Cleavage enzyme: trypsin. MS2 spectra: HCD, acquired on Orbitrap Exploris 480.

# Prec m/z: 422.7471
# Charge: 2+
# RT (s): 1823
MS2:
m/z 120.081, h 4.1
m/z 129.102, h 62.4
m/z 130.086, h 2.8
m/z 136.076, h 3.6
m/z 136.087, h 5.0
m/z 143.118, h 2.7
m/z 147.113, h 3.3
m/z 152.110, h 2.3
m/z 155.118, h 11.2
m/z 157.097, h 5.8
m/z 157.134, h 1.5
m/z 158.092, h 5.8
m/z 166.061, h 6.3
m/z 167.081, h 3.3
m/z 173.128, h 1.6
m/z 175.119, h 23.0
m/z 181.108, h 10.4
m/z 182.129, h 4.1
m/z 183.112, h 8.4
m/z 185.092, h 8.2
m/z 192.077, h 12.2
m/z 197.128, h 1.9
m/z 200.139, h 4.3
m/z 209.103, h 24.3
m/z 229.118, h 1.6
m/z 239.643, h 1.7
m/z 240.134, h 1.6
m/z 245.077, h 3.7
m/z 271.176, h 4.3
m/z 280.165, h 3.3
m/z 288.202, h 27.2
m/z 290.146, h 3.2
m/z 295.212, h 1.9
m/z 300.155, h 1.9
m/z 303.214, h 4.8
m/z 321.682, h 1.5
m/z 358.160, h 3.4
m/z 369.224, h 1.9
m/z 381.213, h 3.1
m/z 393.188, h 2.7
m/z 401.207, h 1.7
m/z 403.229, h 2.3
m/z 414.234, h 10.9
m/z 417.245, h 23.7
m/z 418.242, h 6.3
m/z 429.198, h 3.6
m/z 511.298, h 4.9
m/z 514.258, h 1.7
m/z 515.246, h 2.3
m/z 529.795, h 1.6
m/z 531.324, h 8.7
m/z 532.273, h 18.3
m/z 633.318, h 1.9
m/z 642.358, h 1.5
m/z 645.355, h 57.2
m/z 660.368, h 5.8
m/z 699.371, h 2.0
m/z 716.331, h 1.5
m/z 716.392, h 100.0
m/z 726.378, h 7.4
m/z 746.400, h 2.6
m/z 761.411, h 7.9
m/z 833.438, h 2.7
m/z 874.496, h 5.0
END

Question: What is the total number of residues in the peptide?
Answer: It contains 7 residues.

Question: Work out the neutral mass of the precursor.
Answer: 843.480 Da, obtained as 2 × (m/z − 1.00728).

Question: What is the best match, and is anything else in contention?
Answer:
1. KALDELR (very high)

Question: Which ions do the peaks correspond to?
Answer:
y6	716.392
y5	645.355
y2	288.202
y3	417.245
y1	175.119
y4	532.273
parent-NH3(2+)	414.234
b2-NH3	183.112
y1-NH3	158.092
y2-NH3	271.176
b2	200.139
b2-H2O	182.129
DE internal	245.077
ALDE internal	429.198
LDE internal	358.160
y4-NH3	515.246
y6-NH3	699.371
ALD internal	300.155
b3-H2O	295.212
y4-H2O	514.258
LD internal	229.118

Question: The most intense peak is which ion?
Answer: Peak m/z 716.392 -> y6: the last 6 residues (ALDELR), charge 1+.

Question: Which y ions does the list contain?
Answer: y1, y2, y3, y4, y5 and y6.